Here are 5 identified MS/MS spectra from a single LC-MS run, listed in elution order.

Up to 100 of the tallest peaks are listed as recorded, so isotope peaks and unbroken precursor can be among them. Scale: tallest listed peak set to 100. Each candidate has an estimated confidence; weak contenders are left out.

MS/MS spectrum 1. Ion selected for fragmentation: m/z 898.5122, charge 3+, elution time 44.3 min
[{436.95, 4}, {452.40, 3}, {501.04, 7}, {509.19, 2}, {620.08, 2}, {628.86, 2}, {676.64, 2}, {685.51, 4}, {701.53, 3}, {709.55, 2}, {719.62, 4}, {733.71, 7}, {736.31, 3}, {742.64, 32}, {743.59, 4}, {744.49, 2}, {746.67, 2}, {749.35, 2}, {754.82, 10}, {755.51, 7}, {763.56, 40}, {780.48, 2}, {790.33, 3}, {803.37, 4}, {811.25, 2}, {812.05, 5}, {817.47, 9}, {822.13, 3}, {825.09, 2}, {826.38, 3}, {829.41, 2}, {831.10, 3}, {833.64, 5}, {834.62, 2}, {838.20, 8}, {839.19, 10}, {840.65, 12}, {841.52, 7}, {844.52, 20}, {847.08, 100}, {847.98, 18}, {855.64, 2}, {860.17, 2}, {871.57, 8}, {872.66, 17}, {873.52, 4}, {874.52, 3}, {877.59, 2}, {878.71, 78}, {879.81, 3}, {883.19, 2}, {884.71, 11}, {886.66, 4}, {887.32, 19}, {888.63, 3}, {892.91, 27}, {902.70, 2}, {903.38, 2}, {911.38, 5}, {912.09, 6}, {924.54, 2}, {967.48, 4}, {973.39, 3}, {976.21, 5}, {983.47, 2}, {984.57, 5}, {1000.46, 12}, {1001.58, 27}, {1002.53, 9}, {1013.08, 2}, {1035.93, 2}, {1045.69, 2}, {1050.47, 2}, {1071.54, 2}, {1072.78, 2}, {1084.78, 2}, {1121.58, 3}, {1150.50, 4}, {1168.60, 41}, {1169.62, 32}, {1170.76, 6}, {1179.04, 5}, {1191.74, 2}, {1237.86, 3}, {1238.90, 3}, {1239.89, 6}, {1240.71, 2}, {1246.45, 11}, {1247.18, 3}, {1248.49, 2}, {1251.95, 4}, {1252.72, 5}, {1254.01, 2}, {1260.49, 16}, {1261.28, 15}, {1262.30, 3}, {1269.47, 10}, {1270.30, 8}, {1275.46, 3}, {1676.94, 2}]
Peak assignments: y5 at 509.19 | b8 2+ at 685.51 | b20 3+ at 840.65 | a3 at 844.52 | y17 2+ at 847.08 | b3 at 872.66 | b3 isotope at 873.52 | b12-H2O 2+ or b12-NH3 2+ at 887.32 | y18 2+ at 911.38 | y19 2+ at 976.21 | y10 at 1000.46 | b4 at 1001.58 | b4 isotope at 1002.53 | y11 at 1071.54 | b17 2+ at 1121.58 | y12 at 1168.60 | y12 isotope at 1169.62 | b20 2+ at 1260.49
Top candidate: (tmt)-K(tmt)REEAPSLRPAPPPISGGGYR
Confidence in the match: 99%
Molecular formula: C114[13C]8H199N33[15N]2O33; Precursor mass error: -1.1 ppm; Cleavages seen: 10 of 20; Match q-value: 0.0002; Protein's organism: Homo sapiens

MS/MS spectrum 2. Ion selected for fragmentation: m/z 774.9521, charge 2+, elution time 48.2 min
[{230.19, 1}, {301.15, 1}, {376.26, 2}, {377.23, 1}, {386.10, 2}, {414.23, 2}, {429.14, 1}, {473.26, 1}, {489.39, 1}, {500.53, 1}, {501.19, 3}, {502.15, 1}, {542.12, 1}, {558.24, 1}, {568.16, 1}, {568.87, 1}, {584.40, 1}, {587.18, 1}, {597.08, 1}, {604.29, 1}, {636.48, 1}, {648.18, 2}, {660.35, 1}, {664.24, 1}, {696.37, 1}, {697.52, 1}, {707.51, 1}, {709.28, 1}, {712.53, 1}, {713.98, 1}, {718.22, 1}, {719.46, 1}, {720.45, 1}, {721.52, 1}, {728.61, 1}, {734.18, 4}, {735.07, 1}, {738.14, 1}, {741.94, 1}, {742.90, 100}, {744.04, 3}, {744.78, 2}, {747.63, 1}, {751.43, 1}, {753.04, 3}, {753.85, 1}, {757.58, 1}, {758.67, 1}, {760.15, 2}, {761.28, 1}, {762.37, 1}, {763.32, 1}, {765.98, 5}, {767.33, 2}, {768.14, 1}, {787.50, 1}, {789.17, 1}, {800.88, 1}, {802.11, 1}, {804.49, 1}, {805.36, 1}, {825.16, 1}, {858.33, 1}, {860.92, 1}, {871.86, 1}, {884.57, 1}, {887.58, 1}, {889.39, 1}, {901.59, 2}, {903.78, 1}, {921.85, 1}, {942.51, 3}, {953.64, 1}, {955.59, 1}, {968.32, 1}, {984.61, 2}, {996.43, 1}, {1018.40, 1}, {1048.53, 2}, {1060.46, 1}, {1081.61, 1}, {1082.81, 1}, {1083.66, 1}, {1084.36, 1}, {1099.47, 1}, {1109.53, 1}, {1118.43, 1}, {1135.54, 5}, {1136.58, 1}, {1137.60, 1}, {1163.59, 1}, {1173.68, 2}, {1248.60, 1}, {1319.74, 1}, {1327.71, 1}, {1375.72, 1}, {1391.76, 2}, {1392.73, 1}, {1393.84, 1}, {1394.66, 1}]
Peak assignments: y1 at 376.26 | y1 isotope at 377.23 | b2 at 501.19 | b2 isotope at 502.15 | precursor-H2O 2+ at 765.98 | y6 at 901.59 | y7 at 1048.53
Top candidate: (tmt)-RDM(ox)PPAFIK(tmt)
Confidence in the match: 90%
Molecular formula: C65[13C]8H119N15[15N]2O17S; Precursor mass error: -0.2 ppm; Cleavages seen: 3 of 8; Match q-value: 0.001; Protein's organism: Homo sapiens

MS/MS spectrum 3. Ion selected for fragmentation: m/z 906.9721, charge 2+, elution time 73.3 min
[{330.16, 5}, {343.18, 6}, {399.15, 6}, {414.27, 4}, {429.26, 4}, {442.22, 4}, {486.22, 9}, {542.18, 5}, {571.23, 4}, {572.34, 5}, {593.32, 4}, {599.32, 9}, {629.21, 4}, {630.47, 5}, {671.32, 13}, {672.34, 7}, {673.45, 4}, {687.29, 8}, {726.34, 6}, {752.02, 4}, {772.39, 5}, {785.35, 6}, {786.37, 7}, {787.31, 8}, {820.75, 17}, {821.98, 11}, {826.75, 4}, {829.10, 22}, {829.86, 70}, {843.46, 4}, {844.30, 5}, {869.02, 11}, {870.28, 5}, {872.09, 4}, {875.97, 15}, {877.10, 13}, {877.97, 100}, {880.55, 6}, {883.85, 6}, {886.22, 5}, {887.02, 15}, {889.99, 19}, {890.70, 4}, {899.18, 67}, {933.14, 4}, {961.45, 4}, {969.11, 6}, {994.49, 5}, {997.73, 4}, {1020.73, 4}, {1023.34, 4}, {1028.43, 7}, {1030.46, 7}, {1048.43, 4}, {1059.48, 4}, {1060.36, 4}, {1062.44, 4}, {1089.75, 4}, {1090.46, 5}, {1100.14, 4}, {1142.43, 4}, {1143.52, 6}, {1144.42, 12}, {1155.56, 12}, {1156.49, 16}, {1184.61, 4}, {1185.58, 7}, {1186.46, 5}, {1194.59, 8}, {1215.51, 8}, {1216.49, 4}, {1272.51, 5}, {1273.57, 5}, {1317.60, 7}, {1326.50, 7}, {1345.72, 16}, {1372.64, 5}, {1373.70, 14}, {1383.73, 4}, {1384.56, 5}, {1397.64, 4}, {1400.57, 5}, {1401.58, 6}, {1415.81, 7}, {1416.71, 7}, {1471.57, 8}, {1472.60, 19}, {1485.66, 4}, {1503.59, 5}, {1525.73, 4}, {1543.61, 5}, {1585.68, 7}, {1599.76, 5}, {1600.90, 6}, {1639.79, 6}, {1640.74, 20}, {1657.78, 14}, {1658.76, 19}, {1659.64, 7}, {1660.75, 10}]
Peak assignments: b1 at 343.18 | y3 at 399.15 | b2 at 414.27 | y8 2+ at 486.22 | y5 at 629.21 | b4 at 671.32 | b4 isotope at 672.34 | y10 at 1142.43 | b9 at 1184.61 | b11-NH3 at 1397.64
Top candidate: (tmt)-LAQENGWGVMVSHR
Confidence in the match: 90%
Molecular formula: C76[13C]4H126N23[15N]O22S; Precursor mass error: -0.4 ppm; Cleavages seen: 6 of 13; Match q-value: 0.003; Protein's organism: Homo sapiens

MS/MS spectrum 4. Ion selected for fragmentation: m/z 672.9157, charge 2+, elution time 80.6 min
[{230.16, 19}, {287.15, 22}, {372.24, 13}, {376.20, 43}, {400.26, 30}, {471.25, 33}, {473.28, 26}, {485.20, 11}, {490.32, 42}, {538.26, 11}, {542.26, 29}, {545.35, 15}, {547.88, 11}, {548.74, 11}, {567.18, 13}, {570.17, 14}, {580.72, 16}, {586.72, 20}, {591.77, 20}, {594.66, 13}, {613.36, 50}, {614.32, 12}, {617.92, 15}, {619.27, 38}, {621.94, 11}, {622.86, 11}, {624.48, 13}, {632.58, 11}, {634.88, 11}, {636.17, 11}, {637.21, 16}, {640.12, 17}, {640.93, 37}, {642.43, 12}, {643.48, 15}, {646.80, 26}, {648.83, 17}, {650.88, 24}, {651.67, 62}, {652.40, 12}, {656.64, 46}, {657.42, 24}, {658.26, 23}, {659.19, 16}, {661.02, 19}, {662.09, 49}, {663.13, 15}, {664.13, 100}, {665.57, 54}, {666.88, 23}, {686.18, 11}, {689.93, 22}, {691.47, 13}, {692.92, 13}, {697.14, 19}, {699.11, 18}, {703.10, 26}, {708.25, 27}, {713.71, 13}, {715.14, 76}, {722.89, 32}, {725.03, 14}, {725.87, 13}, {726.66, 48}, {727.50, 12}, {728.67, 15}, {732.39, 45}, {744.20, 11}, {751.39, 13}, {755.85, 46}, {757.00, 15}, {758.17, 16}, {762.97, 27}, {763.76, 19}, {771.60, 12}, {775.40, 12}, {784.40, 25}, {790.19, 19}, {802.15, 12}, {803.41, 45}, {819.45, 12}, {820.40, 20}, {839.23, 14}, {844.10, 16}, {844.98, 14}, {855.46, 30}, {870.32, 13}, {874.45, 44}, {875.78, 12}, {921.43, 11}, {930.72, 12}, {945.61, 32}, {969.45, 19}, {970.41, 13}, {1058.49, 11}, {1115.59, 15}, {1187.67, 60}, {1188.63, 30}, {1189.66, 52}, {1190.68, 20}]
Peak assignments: b1 at 287.15 | a2 at 372.24 | y1 at 376.20 | b2 at 400.26 | b3 at 471.25 | y2-NH3 or y7 2+ at 473.28 | y2 at 490.32 | b4 at 542.26 | b5 at 613.36 | b5 isotope at 614.32 | y3 at 619.27 | precursor-H2O 2+ at 664.13 | y4 at 732.39 | y5 at 803.41 | b7 at 855.46 | y6 at 874.45 | y7 at 945.61 | b8 at 969.45 | b8 isotope at 970.41 | y8 at 1058.49
Top candidate: (tmt)-GLAAALENK(tmt)
Confidence in the match: 99%
Molecular formula: C54[13C]8H107N13[15N]2O17; Precursor mass error: -0.7 ppm; Cleavages seen: 8 of 8; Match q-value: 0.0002; Protein's organism: Homo sapiens

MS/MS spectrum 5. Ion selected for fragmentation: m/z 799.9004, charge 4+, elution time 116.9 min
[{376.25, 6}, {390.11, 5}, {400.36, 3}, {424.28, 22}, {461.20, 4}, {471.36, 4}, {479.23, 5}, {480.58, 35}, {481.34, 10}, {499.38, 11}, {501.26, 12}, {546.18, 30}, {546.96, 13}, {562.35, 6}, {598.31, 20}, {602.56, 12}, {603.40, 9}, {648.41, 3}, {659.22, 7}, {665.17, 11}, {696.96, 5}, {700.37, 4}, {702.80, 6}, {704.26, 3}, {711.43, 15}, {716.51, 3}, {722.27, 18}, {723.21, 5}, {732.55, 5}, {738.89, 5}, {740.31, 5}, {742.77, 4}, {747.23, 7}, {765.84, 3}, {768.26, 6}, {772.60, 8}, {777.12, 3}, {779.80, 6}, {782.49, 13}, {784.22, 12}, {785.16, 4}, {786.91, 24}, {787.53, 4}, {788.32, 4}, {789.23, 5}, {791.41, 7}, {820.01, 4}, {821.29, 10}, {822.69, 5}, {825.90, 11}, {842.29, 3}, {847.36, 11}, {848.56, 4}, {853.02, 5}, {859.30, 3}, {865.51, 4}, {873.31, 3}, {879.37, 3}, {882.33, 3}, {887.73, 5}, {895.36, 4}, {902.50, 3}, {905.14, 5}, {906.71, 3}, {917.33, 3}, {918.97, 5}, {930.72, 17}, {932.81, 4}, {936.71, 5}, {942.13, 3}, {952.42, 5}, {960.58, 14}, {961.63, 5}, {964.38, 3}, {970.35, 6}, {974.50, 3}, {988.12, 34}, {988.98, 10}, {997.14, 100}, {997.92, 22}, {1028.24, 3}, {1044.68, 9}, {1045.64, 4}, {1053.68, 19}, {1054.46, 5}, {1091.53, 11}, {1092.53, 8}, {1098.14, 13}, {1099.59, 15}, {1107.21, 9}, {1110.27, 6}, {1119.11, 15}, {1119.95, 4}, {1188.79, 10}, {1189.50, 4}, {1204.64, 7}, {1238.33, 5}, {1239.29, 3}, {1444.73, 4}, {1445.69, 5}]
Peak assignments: y3 at 390.11 | b5 2+ at 424.28 | y4 at 461.20 | b7 2+ at 546.18 | y5 at 562.35 | y18 3+ or y12 2+ at 665.17 | b4 at 700.37 | y6-H2O at 704.26 | y6 at 722.27 | y6 isotope at 723.21 | y21 3+ at 784.22 | y7 at 821.29 | b5 at 847.36 | y16 2+ at 905.14 | b6 at 960.58 | b6 isotope at 961.63 | y18-H2O 2+ at 988.12 | y18 2+ at 997.14 | y19-H2O 2+ at 1044.68 | y19 2+ at 1053.68 | b7 at 1091.53 | b7 isotope at 1092.53 | b18-H2O 2+ at 1098.14 | b18 2+ at 1107.21 | y20 2+ at 1119.11 | b19 2+ at 1188.79 | b8 at 1204.64
Top candidate: (tmt)-LENNM(ox)LMLPSVRPQDAGTYVC(cam)TATNR
Confidence in the match: 99%
Molecular formula: C131[13C]4H223N38[15N]O44S3; Precursor mass error: +1.5 ppm; Cleavages seen: 12 of 25; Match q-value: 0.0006; Protein's organism: Homo sapiens

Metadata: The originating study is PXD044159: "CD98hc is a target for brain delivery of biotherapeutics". The biological source of the sample is Homo sapiens. Proteolysis was carried out with trypsin. Setup: Orbitrap Fusion, CID. MS2 resolution: low (0.5 m/z tolerance).